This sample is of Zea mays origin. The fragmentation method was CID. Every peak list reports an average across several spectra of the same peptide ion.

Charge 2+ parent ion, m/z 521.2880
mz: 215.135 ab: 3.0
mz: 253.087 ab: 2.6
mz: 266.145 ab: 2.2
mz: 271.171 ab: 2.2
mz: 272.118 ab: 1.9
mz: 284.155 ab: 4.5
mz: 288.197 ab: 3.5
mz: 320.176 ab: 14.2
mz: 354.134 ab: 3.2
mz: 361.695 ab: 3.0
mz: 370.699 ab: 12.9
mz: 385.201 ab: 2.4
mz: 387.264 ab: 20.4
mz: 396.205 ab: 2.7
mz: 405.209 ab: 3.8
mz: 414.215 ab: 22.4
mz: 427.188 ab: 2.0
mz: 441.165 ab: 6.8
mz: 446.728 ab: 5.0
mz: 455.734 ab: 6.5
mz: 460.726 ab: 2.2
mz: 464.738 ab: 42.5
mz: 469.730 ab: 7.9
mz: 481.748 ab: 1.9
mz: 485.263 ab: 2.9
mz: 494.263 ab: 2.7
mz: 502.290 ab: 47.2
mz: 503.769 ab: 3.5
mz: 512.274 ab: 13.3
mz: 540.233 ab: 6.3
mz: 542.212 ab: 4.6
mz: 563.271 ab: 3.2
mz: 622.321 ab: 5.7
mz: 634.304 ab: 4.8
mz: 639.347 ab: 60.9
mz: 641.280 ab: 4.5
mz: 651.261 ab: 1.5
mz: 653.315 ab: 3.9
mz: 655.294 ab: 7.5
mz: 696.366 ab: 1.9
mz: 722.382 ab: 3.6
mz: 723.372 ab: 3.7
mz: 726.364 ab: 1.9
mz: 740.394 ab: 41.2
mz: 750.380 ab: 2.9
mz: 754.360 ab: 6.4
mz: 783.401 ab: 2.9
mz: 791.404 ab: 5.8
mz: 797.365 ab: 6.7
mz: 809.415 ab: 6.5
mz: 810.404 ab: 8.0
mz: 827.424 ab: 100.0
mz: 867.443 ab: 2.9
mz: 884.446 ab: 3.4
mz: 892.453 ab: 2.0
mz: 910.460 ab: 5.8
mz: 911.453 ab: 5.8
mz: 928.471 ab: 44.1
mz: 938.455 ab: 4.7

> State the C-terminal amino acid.
R, arginine.

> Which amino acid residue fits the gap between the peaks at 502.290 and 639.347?
Observed 137.057, residue mass 137.059, matched to histidine (H).

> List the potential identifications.
* LTSTHDVLR (almost certain)

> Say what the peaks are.
- b2, 215.14
- internal HD, 253.09
- y2-NH3, 271.17
- b3-H2O, 284.16
- y2, 288.20
- y5(2+), 320.18
- internal THD, 354.13
- y6-H2O(2+), 361.70
- y6(2+), 370.70
- b4-H2O, 385.20
- y3, 387.26
- y7-H2O(2+), 405.21
- y7(2+), 414.22
- internal TSTH, 427.19
- internal STHD, 441.17
- y8-H2O(2+), 455.73
- y8(2+), 464.74
- y4-NH3, 485.26
- y4, 502.29
- precursor-H2O(2+), 512.27
- y5-NH3, 622.32
- y5, 639.35
- b6, 655.29
- y6-H2O, 722.38
- y6-NH3, 723.37
- a7, 726.36
- y6, 740.39
- b7, 754.36
- y7-H2O, 809.42
- y7-NH3, 810.40
- y7, 827.42
- b8, 867.44
- y8-H2O, 910.46
- y8-H2O iso1, 911.45
- y8, 928.47

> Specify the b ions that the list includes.
b2, b6, b7 and b8.

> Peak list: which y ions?
y2, y3, y4, y5, y6, y7 and y8.